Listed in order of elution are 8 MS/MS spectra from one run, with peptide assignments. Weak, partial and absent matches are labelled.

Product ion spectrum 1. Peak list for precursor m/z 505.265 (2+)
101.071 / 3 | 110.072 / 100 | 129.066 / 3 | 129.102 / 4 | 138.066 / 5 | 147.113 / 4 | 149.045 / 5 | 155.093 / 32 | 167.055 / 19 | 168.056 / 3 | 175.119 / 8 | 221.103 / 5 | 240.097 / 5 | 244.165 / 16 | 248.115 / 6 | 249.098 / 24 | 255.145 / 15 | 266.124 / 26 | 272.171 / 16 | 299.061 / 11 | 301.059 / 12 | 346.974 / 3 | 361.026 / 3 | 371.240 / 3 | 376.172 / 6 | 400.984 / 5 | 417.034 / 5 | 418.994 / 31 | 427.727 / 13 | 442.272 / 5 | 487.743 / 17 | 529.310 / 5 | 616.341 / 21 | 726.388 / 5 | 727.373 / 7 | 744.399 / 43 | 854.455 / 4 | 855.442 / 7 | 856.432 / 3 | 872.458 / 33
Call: HQQSGTVPR, very high, 99%
Explained intensity: 63%
Peak assignments:
m/z 175.119: y1
m/z 272.171: y2
m/z 371.240: y3
m/z 529.310: y5
m/z 616.341: y6
m/z 744.399: y7
m/z 872.458: y8
m/z 266.124: b2
m/z 255.145: y2-17
m/z 726.388: y7-18
m/z 727.373: y7-17
m/z 854.455: y8-18
m/z 427.727: y8-18^2
m/z 248.115: b2-18
m/z 249.098: b2-17
m/z 376.172: b3-18
m/z 101.071: imm Q
m/z 110.072: imm H

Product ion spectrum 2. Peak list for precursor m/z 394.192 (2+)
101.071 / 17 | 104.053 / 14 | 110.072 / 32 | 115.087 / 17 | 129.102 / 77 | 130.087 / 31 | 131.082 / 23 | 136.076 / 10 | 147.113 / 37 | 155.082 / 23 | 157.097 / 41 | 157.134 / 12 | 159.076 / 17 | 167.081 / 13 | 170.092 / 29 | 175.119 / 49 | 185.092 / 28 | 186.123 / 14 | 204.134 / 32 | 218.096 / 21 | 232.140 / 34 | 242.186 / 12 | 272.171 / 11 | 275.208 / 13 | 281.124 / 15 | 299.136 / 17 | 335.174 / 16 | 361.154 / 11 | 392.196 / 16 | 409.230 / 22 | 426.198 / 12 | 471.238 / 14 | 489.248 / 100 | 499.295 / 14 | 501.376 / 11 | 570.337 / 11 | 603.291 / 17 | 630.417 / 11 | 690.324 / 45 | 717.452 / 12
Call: PSNPGMGK, very high, 99%
Explained intensity: 56%; Source protein: Uncharacterized protein (CHLRE_03g161550v5, A8IFZ1)
Peak assignments:
m/z 147.113: y1
m/z 204.134: y2
m/z 335.174: y3
m/z 392.196: y4
m/z 489.248: y5
m/z 603.291: y6
m/z 690.324: y7
m/z 185.092: b2
m/z 299.136: b3
m/z 129.102: y1-18
m/z 130.087: y1-17
m/z 186.123: y2-18
m/z 167.081: b2-18
m/z 281.124: b3-18
m/z 157.097: a2
m/z 155.082: internal PG
m/z 104.053: imm M

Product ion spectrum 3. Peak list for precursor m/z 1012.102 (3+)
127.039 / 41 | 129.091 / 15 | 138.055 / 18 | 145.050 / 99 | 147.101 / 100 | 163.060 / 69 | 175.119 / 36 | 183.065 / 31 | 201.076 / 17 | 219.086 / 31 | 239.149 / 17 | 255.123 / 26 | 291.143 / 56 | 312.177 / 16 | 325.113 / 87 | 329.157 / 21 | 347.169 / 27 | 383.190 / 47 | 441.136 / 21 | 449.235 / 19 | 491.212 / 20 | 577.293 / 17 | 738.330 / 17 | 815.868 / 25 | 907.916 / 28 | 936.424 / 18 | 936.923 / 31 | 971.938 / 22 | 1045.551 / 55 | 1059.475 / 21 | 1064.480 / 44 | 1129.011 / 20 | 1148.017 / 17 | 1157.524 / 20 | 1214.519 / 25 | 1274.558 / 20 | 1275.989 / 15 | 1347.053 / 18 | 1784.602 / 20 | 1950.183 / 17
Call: GDGDGGFDGGAGGAAGPSGVEASGASGSGGHGAHHR isolated at M+1, high, 90%
Explained intensity: 28%; Source protein: Flagellar associated protein (CHLRE_12g536600v5, A0A2K3D574)
Peak assignments:
m/z 175.119: y1
m/z 312.177: y2
m/z 449.235: y3
m/z 577.293: y5
m/z 1059.475: y11
m/z 1274.558: y14
m/z 815.868: y18^2
m/z 907.916: y20^2
m/z 936.424: y21^2
m/z 971.938: y22^2
m/z 1064.480: y25^2
m/z 1214.519: y29^2
m/z 1148.017: y28-18^2
m/z 441.136: b6-18
m/z 936.923: y21^2 13C

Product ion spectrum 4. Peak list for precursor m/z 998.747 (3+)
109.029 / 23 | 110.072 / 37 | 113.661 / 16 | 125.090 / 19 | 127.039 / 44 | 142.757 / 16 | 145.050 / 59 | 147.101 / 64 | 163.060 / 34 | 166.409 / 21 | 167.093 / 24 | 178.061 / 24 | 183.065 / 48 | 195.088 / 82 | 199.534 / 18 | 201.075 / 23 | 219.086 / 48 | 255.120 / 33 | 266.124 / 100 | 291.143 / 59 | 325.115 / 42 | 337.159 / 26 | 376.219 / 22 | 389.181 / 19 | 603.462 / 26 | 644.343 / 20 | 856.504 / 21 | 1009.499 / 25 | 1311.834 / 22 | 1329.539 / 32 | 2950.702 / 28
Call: GHAAPNN(deam)GEYHYHSEPGMGC(cam)AYTDTAGK isolated at M+1, low, 50%; GHAAPN(deam)NGEYHYHSEPGMGC(cam)AYTDTAGK isolated at M+1, very low, 10%
Peak assignments under the best match:
m/z 376.219: y4
m/z 195.088: b2
m/z 266.124: b3
m/z 337.159: b4
m/z 167.093: a2
m/z 110.072: imm H

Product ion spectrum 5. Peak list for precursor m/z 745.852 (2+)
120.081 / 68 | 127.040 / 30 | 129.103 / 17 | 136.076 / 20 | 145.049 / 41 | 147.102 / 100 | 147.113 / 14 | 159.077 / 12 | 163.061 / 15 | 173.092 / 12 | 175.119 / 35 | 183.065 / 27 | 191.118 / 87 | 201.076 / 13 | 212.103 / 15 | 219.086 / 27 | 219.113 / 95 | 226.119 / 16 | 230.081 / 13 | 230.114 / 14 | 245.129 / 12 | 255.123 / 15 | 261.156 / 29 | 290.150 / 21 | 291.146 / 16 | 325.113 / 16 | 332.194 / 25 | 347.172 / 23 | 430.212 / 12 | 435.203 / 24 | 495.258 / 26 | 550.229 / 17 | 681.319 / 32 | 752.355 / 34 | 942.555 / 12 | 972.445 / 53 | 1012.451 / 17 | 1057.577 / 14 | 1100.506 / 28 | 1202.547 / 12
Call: AFATGAGYAGEYAGGK, very high, 99%
Explained intensity: 55%; Source protein: Flagellar radial spoke protein 1 (RSP1, Q27YU0)
Peak assignments:
m/z 147.113: y1
m/z 261.156: y3
m/z 332.194: y4
m/z 495.258: y5
m/z 681.319: y7
m/z 752.355: y8
m/z 972.445: y10
m/z 1100.506: y12
m/z 219.113: b2
m/z 290.150: b3
m/z 129.103: y1-18
m/z 430.212: b5-18
m/z 191.118: a2
m/z 159.077: internal TG
m/z 173.092: internal AT
m/z 212.103: internal ATG-18
m/z 230.114: internal ATG
m/z 120.081: imm F
m/z 136.076: imm Y

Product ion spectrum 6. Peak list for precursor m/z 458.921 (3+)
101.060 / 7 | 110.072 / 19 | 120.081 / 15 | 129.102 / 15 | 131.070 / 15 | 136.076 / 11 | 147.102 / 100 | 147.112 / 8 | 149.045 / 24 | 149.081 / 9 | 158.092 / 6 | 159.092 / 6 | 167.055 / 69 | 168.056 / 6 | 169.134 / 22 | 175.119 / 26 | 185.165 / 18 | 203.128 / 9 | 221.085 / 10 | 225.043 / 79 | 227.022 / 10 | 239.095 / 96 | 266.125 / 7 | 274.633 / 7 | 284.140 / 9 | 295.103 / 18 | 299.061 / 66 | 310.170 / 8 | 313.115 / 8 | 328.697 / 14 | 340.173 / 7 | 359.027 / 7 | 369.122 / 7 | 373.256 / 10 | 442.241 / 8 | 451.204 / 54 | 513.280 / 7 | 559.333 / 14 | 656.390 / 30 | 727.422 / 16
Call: HQGQPVAPWVVR isolated at M+1, very high, 99%
Explained intensity: 24%; Source protein: Uncharacterized protein (CHLRE_16g665850v5, A0A2K3CTU9)
Peak assignments:
m/z 175.119: y1
m/z 373.256: y3
m/z 559.333: y4
m/z 656.390: y5
m/z 328.697: y5^2
m/z 727.422: y6
m/z 266.125: b2
m/z 451.204: b4
m/z 274.633: b5^2
m/z 158.092: y1-17
m/z 110.072: imm H
m/z 159.092: imm W

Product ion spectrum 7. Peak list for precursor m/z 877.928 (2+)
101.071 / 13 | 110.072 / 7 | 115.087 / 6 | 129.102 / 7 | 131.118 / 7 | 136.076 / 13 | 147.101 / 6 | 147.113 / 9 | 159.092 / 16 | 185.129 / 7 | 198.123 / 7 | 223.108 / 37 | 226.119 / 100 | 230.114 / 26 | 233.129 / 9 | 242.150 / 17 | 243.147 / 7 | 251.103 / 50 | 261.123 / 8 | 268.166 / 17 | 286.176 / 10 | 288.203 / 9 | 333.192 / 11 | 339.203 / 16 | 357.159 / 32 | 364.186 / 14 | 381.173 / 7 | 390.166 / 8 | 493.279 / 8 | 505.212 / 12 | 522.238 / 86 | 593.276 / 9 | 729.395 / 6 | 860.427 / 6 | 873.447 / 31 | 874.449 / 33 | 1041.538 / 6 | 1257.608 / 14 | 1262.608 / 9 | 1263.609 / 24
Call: SYLQPYEPPADGAFAK isolated at M+1, high, 85%
Explained intensity: 38%
Peak assignments:
m/z 147.113: y1
m/z 493.279: y5
m/z 873.447: y9
m/z 1262.608: y12
m/z 251.103: b2
m/z 364.186: b3
m/z 129.102: y1-18
m/z 223.108: a2
m/z 339.203: internal LQP
m/z 390.166: internal PYE
m/z 101.071: imm Q
m/z 136.076: imm Y
m/z 874.449: y9 13C
m/z 1263.609: y12 13C

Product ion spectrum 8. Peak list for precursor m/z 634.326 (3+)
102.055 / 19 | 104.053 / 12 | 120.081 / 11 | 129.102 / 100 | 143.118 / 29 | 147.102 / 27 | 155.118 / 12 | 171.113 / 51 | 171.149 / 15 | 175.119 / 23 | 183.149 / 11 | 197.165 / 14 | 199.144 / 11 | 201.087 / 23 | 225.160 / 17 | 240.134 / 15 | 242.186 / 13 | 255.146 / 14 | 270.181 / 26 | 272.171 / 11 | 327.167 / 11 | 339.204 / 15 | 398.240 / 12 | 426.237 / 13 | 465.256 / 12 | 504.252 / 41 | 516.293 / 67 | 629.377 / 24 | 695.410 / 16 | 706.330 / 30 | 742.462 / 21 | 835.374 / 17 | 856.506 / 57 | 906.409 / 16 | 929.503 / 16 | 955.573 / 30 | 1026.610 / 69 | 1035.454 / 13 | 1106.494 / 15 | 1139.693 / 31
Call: VAVVSPAAVAEAEAMGNASR isolated at M+1, very high, 99%
Explained intensity: 37%; Source protein: PAS domain-containing protein (CHLRE_08g362100v5, A0A2K3DGM5)
Peak assignments:
m/z 175.119: y1
m/z 504.252: y5
m/z 706.330: y7
m/z 835.374: y8
m/z 906.409: y9
m/z 1035.454: y10
m/z 1106.494: y11
m/z 171.113: b2
m/z 270.181: b3
m/z 695.410: b8
m/z 143.118: a2
m/z 242.186: a3
m/z 240.134: internal PAA
m/z 327.167: internal SPAA
m/z 339.204: internal PAAV
m/z 102.055: imm E
m/z 104.053: imm M

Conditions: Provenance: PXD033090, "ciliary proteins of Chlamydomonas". Species of origin: Chlamydomonas reinhardtii. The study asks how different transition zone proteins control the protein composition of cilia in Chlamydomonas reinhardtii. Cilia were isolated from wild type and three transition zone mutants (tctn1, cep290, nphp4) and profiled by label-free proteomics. Recorded for this sample: strain: 21gr (CC-1690, mt+); genotype: wild type; material: cilia. Digestion: trypsin. The instrument was Q Exactive HF, and the fragmentation method was HCD.